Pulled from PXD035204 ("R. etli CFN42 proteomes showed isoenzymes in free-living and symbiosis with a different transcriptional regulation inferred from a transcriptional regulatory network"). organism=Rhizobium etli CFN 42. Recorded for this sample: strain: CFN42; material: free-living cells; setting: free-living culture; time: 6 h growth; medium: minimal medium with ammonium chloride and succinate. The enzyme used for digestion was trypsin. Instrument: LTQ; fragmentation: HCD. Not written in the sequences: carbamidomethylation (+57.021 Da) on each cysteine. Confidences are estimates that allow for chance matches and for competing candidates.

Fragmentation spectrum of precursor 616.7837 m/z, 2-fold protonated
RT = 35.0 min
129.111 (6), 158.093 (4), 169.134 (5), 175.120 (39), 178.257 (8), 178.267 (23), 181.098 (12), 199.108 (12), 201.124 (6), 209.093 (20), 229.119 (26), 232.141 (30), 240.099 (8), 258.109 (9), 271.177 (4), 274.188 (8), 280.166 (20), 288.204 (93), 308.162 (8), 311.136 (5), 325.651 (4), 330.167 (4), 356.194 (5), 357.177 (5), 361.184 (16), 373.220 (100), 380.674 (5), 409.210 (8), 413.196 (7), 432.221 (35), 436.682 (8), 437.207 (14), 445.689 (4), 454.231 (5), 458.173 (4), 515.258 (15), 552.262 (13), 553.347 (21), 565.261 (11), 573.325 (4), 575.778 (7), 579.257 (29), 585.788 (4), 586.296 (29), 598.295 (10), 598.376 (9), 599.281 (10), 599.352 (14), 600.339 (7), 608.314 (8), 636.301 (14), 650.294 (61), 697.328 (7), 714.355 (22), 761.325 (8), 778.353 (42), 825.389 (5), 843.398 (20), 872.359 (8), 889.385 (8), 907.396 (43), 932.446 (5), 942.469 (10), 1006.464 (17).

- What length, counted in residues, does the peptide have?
  Number of residues: 11.

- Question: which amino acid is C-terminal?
  Arginine (R)

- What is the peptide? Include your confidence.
  * EPVEQAM[+15.9949]AEGR (0.99)

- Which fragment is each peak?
  y1-17 (158.093), y1 (175.120), a2 (199.108), internal VE-28 (201.124), b2-18 (209.093), internal VE (229.119), y2 (232.141), internal EQ-18 (240.099), internal EQ (258.109), b3-18 (308.162), y6(2+) (325.651), internal VEQ (357.177), y3 (361.184), y7-18(2+) (380.674), y4 (432.221), b4-18 (437.207), y8-17(2+) (445.689), internal PVEQ (454.231), y5-64 (515.258), y10(2+) (552.262), b5-18 (565.261), y5 (579.257), y6-64 (586.296), b6-18 (636.301), y6 (650.294), y7-64 (714.355), y7-17 (761.325), y7 (778.353), y8-64 (843.398), y8-18 (889.385), y8 (907.396), y9-64 (942.469), y9 (1006.464)